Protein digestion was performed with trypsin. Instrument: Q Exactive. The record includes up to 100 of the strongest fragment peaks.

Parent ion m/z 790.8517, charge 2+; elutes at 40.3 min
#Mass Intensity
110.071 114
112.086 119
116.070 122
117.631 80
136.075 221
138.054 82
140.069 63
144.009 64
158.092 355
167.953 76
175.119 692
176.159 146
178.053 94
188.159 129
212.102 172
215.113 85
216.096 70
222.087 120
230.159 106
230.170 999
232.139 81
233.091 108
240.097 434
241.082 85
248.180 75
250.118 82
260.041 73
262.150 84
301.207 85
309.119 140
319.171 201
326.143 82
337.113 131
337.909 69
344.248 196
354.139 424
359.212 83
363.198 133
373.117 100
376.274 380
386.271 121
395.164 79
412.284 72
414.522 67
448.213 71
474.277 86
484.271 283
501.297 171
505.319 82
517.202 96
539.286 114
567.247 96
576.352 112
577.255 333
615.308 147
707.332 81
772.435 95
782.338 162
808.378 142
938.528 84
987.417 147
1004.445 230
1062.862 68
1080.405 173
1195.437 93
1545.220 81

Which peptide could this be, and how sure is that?
* (+229.16)-RDMPC(+57.02)DEESGR, 0.99

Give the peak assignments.
imm(R-NH3) (112.086); y1-NH3 (158.092); y1 (175.119); y2-NH3 (215.113); tag ion (230.170); y2 (232.139); y3 (319.171); internal PC(+57.02)D (373.117); b1 (386.271); y4 (448.213); b2-NH3 (484.271); b2 (501.297); b7 2+ (567.247); y5 (577.255); b3-NH3 (615.308); parent-NH3 2+ (782.338); b6-NH3 (987.417); b6 (1004.445); y9 (1080.405); y10 (1195.437)

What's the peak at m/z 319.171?
The ion y3 gives the peak at m/z 319.171; it corresponds to the last 3 residues (SGR), charge 1+.

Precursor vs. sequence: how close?
m/z (calc) = 790.8534; error = -2.1 ppm.

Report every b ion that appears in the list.
b1, b2, b6 and b7.